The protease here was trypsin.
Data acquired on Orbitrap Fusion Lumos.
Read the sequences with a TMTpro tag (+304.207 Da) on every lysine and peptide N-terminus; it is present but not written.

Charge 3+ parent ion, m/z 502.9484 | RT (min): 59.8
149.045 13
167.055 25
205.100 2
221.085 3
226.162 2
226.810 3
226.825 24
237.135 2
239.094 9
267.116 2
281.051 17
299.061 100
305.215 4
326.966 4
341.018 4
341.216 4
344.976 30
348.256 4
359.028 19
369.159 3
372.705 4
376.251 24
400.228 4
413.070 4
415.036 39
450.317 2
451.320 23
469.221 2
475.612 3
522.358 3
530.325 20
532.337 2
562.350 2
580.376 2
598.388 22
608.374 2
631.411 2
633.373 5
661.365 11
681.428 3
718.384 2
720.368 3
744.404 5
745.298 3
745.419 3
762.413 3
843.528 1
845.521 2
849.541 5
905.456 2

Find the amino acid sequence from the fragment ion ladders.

The 3+ precursor ion, m/z 502.9484, has neutral mass 1505.823 Da.

y ladder, read from the C-terminal end, beginning with water plus a proton (19.018):
y1 451.320: +432.302 = K(+304.21)
y2 598.388: +147.068 = F
y3 745.419: +147.031 = M(+15.99)
What remains between the final y ion and the whole peptide (MH+)? 761.41 = unidentified residues

b fragments, read from the N-terminus, starting with one proton (1.007):
b1 376.251: +375.244 = A with the terminal +304.21
b3 530.325: +154.074 = a gap that fits G + P (order open)
b4 661.365: +131.040 = M
b5 762.413: +101.048 = T
Mass difference, last b ion to MH+ minus H2O: 726.41 = unidentified residues

Result: A<154.074>MTM[Oxidation]FK, incomplete where a mass is shown.

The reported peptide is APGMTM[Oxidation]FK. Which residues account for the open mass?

Gap 154.074 -> PG (154.074)
Total: 1505.823 Da calculated, 1505.823 Da from the precursor.

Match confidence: almost certain
What each peak is:
451.32	y(1)
226.16	y(1)^2
598.39	y(2)
745.42	y(3)
376.25	b(1)
530.33	b(3)
661.37	b(4)
762.41	b(5)
580.38	y(2)-H2O
681.43	y(3)-CH4SO
744.40	b(5)-H2O
348.26	a(1)
633.37	a(4)
305.22	cleaved tag